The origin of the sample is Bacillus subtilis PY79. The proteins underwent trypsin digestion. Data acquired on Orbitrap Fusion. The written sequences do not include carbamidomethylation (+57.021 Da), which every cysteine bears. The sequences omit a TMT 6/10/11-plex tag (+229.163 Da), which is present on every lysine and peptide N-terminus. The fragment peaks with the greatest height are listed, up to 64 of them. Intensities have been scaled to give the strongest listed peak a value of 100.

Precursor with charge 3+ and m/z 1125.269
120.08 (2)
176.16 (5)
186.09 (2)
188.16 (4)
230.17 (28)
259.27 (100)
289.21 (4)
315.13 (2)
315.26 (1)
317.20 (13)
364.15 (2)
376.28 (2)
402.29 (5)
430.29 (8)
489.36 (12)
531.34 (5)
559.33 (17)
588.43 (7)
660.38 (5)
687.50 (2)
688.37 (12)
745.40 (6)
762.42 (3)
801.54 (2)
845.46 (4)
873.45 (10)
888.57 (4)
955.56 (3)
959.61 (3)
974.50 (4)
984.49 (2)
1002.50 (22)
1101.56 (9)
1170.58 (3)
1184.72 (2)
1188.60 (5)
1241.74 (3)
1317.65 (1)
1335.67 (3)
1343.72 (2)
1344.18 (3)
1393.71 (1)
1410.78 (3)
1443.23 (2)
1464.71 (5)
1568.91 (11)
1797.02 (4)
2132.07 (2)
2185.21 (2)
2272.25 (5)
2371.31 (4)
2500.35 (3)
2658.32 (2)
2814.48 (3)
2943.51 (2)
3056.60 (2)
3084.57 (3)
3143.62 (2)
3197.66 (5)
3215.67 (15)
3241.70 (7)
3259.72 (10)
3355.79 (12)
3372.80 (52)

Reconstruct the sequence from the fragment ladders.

The precursor ion at m/z 1125.269 carries charge 3+, so its neutral mass is 3372.785 Da.

From a start of water plus a proton (19.018), the y ions read from the C-terminal end:
y2 489.36: +470.34 = a gap, perhaps K(+229.16) + L/I
y3 588.43: +99.07 = V
y4 687.50: +99.07 = V
y5 801.54: +114.04 = N
y6 888.57: +87.03 = S
y7 959.61: +71.04 = A
y9 1184.72: +225.11 = a gap, perhaps P + Q
y10 1241.74: +57.02 = G
y 1568.91: +327.17 = residues not identified by this step
y 1797.02: +228.11 = a gap, perhaps D + L/I, or E + V, or M + P
From the end of the y ladder to the whole peptide (MH+): 1576.77 = residues not identified by this step

b series read N-terminus first; origin at a proton (1.007):
b1 317.20: +316.19 = S with the terminal +229.16
b2 430.29: +113.09 = L/I
b3 559.33: +129.04 = E
b4 688.37: +129.04 = E
b5 745.40: +57.03 = G
b6 873.45: +128.05 = Q
b7 1002.50: +129.05 = E
b8 1101.56: +99.06 = V
b9 1188.60: +87.04 = S
b10 1335.67: +147.07 = F
b11 1464.71: +129.04 = E

Joining the ladders at b 1464.71 and y 1797.02: 113.07 = L/I

These steps get as far as SLEEGQEVSFEL[228.11 Da][327.17 Da]G[225.11 Da]ASNVV[470.34 Da], leaving the gaps open. Each L may be isoleucine.

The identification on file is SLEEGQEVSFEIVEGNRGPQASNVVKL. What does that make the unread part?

- VE: calculated 228.111, observed 228.11
- GNR: calculated 327.166, observed 327.17
- PQ: calculated 225.111, observed 225.11
- K(tmt)L: calculated 470.342, observed 470.34
Calculated mass 3372.793 Da; observed 3372.785 Da.

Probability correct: 0.99
Identified fragments: 120.08: Imm-F, 230.17: intact tag, 289.21: a1, 315.13: internal-EGQ, 317.20: b1, 364.15: internal-SFE, 402.29: a2, 430.29: b2, 489.36: y2, 531.34: a3, 559.33: b3, 588.43: y3, 660.38: a4, 687.50: y4, 688.37: b4, 745.40: b5, 801.54: y5, 845.46: a6, 873.45: b6, 888.57: y6, 955.56: y16++, 959.61: y7, 974.50: a7, 984.49: b7-H2O, 1002.50: b7, 1101.56: b8, 1170.58: b9-H2O, 1184.72: y9, 1188.60: b9, 1241.74: y10, 1317.65: b10-H2O, 1335.67: b10, 1343.72: y23++, 1443.23: b25++, 1464.71: b11, 1568.91: y13, 1797.02: y15